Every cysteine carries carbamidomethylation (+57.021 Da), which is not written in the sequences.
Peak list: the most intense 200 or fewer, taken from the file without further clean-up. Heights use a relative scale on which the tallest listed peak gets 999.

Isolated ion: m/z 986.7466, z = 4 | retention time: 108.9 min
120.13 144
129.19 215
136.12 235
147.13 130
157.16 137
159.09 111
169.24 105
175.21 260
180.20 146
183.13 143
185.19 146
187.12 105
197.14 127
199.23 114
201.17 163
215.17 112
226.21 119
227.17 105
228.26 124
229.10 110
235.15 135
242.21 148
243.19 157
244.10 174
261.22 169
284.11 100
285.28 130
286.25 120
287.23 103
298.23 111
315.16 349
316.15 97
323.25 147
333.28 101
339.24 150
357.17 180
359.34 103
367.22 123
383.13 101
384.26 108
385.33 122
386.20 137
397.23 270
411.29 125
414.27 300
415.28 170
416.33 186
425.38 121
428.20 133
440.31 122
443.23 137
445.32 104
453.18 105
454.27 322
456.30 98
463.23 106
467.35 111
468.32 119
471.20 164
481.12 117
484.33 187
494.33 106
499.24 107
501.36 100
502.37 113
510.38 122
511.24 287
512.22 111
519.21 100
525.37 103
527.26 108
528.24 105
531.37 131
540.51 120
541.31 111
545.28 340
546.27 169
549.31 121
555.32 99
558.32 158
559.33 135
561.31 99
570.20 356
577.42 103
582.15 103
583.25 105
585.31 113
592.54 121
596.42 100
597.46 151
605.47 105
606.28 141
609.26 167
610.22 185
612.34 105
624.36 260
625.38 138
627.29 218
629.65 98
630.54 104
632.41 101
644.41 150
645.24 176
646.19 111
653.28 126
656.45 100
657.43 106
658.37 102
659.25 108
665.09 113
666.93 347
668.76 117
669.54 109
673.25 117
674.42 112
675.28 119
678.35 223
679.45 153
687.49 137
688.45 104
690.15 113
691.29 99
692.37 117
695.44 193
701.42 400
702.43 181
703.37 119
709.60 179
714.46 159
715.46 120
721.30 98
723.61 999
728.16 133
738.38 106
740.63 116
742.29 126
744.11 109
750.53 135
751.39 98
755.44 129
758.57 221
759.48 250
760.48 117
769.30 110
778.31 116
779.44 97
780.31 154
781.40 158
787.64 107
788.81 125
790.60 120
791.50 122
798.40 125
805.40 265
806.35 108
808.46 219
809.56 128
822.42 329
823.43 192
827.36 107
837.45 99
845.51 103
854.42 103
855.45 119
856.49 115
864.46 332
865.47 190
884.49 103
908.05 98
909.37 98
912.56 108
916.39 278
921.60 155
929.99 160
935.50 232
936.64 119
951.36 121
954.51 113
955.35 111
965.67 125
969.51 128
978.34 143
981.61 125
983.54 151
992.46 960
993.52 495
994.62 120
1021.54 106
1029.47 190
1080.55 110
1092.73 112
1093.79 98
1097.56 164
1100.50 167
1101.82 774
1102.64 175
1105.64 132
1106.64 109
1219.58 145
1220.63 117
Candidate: YALDNNMPGLENLALIPGCVGSSPIQNIGAYGVELQR 90%
Molecular formula: C172H275N47O55S2 | Monoisotopic mass: 3942.9608 Da | Intensity explained: 21% | Bonds covered: 15 of 36 | Observed mass: 3942.957 Da
Peak assignments: y(9) = 992.46; y(21)(2+) = 1101.82; y(9) 13C = 993.52; y(6) = 701.42; b(12)(2+) = 666.93; y(4) = 545.28; y(7) = 864.46; b(7) = 822.42; y(1) = 175.21; Y immonium = 136.12; y(8) = 935.50; b(7) 13C = 823.43; y(7) 13C = 865.47; y(3) = 416.33; y(6) 13C = 702.43; y(5) = 644.41; y(11) = 1219.58; b(2) = 235.15; y(10) = 1105.64; y(8) 13C = 936.64; b(6)-H2O = 673.25; y(11) 13C = 1220.63; y(10) 13C = 1106.64; b(4) = 463.23

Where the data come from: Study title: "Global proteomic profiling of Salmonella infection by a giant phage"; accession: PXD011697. Sample species: Salmonella phage SPN3US. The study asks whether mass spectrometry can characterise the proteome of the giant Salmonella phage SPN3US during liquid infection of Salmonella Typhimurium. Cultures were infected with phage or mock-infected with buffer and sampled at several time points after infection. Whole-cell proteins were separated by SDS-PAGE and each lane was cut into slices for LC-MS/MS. Sample details: material: cells; medium: M9CA medium with glucose. Digestion protease: trypsin. The data come from Orbitrap Fusion Lumos. The fragment scans are low resolution (about ±0.5 m/z).